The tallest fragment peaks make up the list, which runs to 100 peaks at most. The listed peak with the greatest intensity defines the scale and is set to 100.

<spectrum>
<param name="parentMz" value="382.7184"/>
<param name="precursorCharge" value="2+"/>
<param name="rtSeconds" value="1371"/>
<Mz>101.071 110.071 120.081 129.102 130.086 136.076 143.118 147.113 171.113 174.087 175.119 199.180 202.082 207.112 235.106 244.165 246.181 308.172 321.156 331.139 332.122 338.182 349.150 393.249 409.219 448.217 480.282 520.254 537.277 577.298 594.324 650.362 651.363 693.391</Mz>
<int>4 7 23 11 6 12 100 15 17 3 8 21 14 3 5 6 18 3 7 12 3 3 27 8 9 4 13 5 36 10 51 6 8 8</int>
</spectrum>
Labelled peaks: a_2 at 143.118, y_5 at 594.324, NSF internal at 349.150, immonium F at 120.081, y_2 at 246.181, b_2 at 171.113, y_1 at 147.113, NS internal at 202.082, y_4 at 480.282, NSF-H2O internal at 331.139, y_1-H2O at 129.102, y_5-NH3 at 577.298, y_6 at 693.391, y_3 at 393.249, y_1-NH3 at 130.086, SF internal at 235.106, VNSF internal at 448.217, SF-CO internal at 207.112, NS-CO internal at 174.087
Putative peptide: AVNSFVK (confidence 99%)
Modified residues: none; Chemical formula: C35H57N9O10; Error: -0.8 ppm; Protein match: AP-2 complex subunit beta (AP2B1, P63010); Position in protein: 87-93; Organism: Homo sapiens; Observed mass: 763.422 Da; Termini: one end was not made by the enzyme

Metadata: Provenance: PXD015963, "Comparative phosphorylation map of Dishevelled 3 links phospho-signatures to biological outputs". The specimen is from Homo sapiens. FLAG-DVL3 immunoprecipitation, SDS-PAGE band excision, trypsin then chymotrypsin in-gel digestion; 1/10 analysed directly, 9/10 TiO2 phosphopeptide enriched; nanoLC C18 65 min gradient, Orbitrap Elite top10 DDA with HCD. The sample was digested using trypsin. MS instrument: LTQ Orbitrap Elite | fragmentation: HCD.